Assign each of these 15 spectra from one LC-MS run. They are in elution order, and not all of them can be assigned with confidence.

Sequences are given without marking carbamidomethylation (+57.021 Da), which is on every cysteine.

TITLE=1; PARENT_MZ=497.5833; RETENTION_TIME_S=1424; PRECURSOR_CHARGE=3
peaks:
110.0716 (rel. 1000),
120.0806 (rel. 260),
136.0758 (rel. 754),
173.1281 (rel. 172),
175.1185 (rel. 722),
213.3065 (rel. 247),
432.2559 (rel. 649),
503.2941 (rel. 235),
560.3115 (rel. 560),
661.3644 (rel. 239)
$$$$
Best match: YSHTNLNTGAGSIR - highly likely
Annotation: 110.0716: H immonium, 136.0758: Y immonium, 175.1185: y1, 432.2559: y4, 503.2941: y5, 560.3115: y6, 661.3644: y7

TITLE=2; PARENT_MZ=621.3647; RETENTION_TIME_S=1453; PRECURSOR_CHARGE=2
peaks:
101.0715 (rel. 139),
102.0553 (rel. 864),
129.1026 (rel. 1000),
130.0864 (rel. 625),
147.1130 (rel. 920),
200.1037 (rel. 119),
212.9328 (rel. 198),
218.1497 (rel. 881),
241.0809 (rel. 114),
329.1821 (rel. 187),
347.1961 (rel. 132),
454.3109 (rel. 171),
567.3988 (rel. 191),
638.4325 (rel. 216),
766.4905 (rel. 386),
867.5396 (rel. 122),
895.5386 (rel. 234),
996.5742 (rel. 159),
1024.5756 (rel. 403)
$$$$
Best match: RVVVLAQEEAK - almost certain
Annotation: 101.0715: Q immonium, 102.0553: E immonium, 129.1026: y1-H2O, 130.0864: y1-NH3, 147.1130: y1, 200.1037: int. AQ, 218.1497: y2, 329.1821: y3-H2O, 347.1961: y3, 454.3109: b4, 567.3988: b5, 638.4325: b6, 766.4905: b7, 867.5396: a8, 895.5386: b8, 1024.5756: b9

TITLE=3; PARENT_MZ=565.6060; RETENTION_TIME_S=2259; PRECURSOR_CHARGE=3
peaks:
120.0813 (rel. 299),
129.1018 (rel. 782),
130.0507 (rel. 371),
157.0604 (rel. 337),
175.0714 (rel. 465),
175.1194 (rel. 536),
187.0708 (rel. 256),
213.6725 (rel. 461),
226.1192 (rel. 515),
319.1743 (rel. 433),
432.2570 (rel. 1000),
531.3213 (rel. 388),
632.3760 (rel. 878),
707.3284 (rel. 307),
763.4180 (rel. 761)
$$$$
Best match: DSTEGEANKMTVISGR - highly likely
Annotation: 175.0714: a2, 175.1194: y1, 187.0708: int. EG, 319.1743: y3, 432.2570: y4, 531.3213: y5, 632.3760: y6, 763.4180: y7

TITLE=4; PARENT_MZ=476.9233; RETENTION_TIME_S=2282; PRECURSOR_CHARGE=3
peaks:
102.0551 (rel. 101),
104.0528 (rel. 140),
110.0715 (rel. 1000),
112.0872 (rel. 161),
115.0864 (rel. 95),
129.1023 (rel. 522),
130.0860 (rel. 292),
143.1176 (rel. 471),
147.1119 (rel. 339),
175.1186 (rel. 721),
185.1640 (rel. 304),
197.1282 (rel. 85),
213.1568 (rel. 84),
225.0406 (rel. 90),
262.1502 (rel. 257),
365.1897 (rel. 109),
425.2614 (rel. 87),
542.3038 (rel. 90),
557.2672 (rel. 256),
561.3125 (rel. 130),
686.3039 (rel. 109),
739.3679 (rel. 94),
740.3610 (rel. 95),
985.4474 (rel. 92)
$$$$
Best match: GLRDDEIADLRR - highly likely
Annotation: 102.0551: E immonium, 112.0872: R-NH3 immonium, 143.1176: a2, 175.1186: y1, 542.3038: y4-NH3, 557.2672: b5, 686.3039: b6, 985.4474: b9

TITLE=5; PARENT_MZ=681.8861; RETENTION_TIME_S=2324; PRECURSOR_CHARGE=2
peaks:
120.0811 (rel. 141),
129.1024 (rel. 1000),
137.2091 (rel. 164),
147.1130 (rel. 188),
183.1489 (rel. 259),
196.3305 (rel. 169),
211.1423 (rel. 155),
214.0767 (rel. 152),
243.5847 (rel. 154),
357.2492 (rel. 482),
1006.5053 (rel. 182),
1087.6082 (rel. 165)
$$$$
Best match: KFTGVEGSTVPIK - about even; KFTGVEGSTVPLK - about even
Annotation for the leading candidate: 120.0811: F immonium, 129.1024: y1-H2O, 147.1130: y1, 357.2492: y3, 1006.5053: b10, 1087.6082: y11

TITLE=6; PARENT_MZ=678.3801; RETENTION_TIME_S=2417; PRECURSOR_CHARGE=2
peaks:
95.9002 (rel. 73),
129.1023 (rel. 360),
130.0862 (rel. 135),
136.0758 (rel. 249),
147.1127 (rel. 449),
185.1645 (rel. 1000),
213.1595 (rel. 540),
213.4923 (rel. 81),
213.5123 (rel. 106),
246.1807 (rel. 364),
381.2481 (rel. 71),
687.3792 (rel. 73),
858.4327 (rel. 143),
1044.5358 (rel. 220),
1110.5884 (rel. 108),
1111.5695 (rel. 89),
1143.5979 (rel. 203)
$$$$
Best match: VIVSVPREDDVK - highly likely
Annotation: 129.1023: y1-H2O, 130.0862: y1-NH3, 147.1127: y1, 185.1645: a2, 213.1595: b2, 246.1807: y2, 381.2481: b4-H2O, 858.4327: y7, 1044.5358: y9, 1110.5884: b10, 1143.5979: y10

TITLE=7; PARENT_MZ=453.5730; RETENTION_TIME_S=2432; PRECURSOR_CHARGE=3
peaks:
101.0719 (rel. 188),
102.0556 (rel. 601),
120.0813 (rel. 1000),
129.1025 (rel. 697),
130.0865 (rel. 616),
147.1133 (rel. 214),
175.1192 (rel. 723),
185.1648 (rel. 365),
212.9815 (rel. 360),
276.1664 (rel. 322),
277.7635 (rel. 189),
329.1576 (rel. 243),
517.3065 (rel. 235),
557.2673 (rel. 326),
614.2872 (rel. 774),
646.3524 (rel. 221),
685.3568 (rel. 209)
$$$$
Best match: RGDIDGVEQLTR - almost certain
Annotation: 101.0719: Q immonium, 102.0556: E immonium, 175.1192: y1, 276.1664: y2, 329.1576: b3, 517.3065: y4, 557.2673: b5, 614.2872: b6, 646.3524: y5

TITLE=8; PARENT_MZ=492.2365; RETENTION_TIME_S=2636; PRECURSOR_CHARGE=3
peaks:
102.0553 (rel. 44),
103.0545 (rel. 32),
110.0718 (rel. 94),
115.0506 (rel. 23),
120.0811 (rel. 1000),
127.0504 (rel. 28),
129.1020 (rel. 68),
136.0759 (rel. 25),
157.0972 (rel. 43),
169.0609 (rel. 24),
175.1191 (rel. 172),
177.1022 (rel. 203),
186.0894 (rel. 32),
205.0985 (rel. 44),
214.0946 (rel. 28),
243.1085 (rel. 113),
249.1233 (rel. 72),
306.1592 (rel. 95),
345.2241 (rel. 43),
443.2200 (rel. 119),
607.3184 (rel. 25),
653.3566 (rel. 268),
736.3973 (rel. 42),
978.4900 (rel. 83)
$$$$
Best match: VGFEGGQM(ox)PLHMR - highly likely
Annotation: 102.0553: E immonium, 110.0718: H immonium, 115.0506: int. GG, 120.0811: F immonium, 129.1020: a2, 157.0972: b2, 175.1191: y1, 177.1022: int. GF-CO, 186.0894: int. GQ, 205.0985: int. GF, 243.1085: int. GGQ, 306.1592: y2, 443.2200: y3, 653.3566: y5, 736.3973: y6-CH4SO, 978.4900: y9-CH4SO

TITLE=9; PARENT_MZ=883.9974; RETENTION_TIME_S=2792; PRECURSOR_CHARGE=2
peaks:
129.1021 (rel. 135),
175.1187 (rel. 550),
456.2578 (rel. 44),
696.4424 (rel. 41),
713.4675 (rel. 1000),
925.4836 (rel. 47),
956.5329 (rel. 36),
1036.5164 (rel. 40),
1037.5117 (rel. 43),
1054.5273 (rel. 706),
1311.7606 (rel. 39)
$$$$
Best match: EGLRNVAAGADPISLKR - about even
Annotation: 175.1187: y1, 456.2578: b4, 696.4424: y6-NH3, 713.4675: y6, 1036.5164: b11-H2O, 1037.5117: b11-NH3, 1054.5273: b11

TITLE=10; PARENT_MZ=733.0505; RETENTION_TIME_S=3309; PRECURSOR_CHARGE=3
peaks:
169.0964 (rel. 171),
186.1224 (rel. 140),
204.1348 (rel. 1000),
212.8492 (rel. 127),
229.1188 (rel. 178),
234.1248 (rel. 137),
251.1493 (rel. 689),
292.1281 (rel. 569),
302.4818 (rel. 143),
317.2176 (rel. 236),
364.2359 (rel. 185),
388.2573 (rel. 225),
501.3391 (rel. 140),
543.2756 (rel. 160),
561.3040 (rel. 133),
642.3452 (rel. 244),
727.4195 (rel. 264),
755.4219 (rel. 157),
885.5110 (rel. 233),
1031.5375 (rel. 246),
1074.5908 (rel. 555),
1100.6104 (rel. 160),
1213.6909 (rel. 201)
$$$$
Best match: VEKGEVIADGPATENGELALGK - highly likely
Annotation: 169.0964: int. PA, 186.1224: y2-H2O, 204.1348: y2, 229.1188: b2, 317.2176: y3, 388.2573: y4, 501.3391: y5, 543.2756: b5, 642.3452: b6, 755.4219: b7, 1031.5375: y10

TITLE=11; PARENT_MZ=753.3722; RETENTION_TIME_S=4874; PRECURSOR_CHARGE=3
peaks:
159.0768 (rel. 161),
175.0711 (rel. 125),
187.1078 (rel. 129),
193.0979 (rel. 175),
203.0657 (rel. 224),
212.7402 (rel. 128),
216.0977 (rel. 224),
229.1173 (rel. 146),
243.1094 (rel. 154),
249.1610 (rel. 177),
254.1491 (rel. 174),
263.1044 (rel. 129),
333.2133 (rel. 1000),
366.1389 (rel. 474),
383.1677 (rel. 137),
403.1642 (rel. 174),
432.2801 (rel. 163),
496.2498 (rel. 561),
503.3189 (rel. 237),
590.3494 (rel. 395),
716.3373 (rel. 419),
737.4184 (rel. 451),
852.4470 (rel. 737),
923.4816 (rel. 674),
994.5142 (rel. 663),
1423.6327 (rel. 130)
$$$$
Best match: GGQGTIGYIDSSQAADFSAVSVK - highly likely
Annotation: 159.0768: int. GT, 175.0711: int. SS, 187.1078: int. VS, 203.0657: int. DS, 216.0977: int. SQ, 229.1173: int. ID, 243.1094: b3, 263.1044: int. DF, 333.2133: y3, 383.1677: b5-H2O, 432.2801: y4, 496.2498: b6-H2O, 503.3189: y5, 590.3494: y6, 716.3373: b8-H2O, 737.4184: y7, 852.4470: y8, 923.4816: y9, 994.5142: y10

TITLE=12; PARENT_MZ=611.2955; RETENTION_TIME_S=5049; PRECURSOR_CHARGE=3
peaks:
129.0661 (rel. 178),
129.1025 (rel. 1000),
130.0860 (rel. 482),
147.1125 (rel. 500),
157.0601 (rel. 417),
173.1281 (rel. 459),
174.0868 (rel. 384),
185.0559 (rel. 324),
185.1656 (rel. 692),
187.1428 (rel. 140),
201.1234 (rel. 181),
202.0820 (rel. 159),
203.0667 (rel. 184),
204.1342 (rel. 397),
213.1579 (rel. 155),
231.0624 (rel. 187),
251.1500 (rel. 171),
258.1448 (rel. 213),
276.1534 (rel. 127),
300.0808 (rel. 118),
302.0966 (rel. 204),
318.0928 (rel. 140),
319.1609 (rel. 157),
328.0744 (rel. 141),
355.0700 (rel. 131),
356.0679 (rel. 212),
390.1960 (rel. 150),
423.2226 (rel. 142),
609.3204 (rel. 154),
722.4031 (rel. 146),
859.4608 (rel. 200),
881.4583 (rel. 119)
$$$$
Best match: NSDDAIDELHISVFEK - highly likely
Annotation: 129.1025: y1-H2O, 130.0860: y1-NH3, 147.1125: y1, 174.0868: a2, 185.0559: b2-NH3, 202.0820: b2, 258.1448: y2-H2O, 276.1534: y2, 300.0808: b3-NH3, 302.0966: int. DDA, 318.0928: int. SDD, 423.2226: y3, 609.3204: y5, 722.4031: y6, 859.4608: y7

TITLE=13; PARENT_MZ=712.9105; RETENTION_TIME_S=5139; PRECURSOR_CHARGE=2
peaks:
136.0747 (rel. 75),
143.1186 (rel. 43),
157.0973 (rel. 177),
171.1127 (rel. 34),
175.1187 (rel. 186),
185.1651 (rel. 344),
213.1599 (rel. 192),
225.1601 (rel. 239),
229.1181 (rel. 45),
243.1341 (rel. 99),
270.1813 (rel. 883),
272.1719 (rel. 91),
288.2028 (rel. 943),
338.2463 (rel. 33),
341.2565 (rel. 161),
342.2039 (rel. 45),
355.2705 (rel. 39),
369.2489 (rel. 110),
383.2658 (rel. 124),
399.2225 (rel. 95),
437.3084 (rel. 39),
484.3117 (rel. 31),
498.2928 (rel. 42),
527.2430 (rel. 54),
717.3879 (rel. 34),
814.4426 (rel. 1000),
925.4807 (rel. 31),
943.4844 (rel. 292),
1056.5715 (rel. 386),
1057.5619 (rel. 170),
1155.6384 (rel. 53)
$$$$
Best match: VGLVLEPSNLDIR - almost certain
Annotation: 143.1186: int. GL-CO, 157.0973: b2, 171.1127: int. GL, 175.1187: y1, 185.1651: int. LV-CO, 213.1599: int. LV, 229.1181: int. LD, 243.1341: int. LE, 270.1813: b3, 288.2028: y2, 341.2565: a4, 342.2039: int. VLE, 369.2489: b4, 383.2658: int. GLVL, 527.2430: int. PSNLD, 717.3879: y6, 814.4426: y7, 925.4807: y8-H2O, 943.4844: y8, 1056.5715: y9, 1155.6384: y10

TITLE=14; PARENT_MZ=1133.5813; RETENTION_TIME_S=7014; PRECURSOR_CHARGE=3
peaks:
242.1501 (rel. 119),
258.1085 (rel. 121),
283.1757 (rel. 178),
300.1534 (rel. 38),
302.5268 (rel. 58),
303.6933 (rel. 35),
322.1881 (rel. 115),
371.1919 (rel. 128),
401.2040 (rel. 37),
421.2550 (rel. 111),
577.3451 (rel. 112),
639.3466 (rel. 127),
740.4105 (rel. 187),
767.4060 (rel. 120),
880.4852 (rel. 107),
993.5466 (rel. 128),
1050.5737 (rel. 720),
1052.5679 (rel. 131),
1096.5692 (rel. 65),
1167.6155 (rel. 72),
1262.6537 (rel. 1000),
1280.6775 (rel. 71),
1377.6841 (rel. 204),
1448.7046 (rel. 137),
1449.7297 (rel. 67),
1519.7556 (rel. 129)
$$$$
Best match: TQPGKGGEIQLTDALQELAADPDGPGVYGVVFR - highly likely
Annotation: 242.1501: int. IQ, 258.1085: int. QE, 283.1757: int. PGK, 300.1534: int. GEI, 322.1881: y2, 371.1919: int. EIQ, 401.2040: int. LTDA, 421.2550: y3, 577.3451: y5, 740.4105: y6, 993.5466: y9, 1050.5737: y10, 1262.6537: y12, 1377.6841: y13, 1448.7046: y14, 1519.7556: y15

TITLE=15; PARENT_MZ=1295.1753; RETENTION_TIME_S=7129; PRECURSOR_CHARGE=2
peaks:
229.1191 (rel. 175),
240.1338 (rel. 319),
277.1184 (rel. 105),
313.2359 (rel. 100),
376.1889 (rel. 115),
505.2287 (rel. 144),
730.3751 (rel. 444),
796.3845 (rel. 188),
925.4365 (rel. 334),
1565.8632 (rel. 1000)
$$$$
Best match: DLFEKYEVPVLAGIVADTPEEVR - highly likely
Annotation: 229.1191: b2, 277.1184: int. FE, 376.1889: b3, 505.2287: b4, 730.3751: y6, 796.3845: b6, 925.4365: b7, 1565.8632: y15

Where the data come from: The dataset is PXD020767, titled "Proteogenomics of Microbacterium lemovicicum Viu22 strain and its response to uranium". Species of origin: Microbacterium sp. LEw-1055. Proteolytic enzyme: trypsin. Which instrument? Q Exactive HF.